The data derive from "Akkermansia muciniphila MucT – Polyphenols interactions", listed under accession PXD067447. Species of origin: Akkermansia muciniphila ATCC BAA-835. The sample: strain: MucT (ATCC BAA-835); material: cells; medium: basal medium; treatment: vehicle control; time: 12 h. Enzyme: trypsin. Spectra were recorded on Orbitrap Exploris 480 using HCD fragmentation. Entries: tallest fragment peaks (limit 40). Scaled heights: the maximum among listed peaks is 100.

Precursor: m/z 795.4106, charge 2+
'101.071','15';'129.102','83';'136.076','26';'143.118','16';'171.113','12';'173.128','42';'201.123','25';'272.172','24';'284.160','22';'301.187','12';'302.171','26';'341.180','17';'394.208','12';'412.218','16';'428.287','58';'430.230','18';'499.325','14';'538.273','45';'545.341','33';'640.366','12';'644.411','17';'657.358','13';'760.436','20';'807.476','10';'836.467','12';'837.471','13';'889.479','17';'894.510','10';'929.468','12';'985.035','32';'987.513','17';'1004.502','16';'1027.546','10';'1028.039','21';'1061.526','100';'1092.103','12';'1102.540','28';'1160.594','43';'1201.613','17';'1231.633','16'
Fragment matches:
m/z 428.287: y4
m/z 499.325: y5 +A
m/z 760.436: y8 +GGF
m/z 889.479: y9 +E
m/z 1004.502: y10 +D
m/z 1061.526: y11 +G
m/z 1160.594: y12 +V
m/z 1231.633: y13 +A
m/z 171.113: b2 +GL
m/z 430.230: b5 +STA
m/z 129.102: y1-H2O
m/z 341.180: b4-H2O
m/z 412.218: b5-H2O
m/z 143.118: a2
m/z 284.160: int(LST-H2O)
m/z 302.171: int(LST)
Top candidate: GLSTAVGDEGGFAPALK - very high
Modifications: none | Calculated mass: 1588.8097 Da | Mass error: -1.9 ppm | Cleavages seen: 9 of 16 | Precursor neutral mass: 1588.807 Da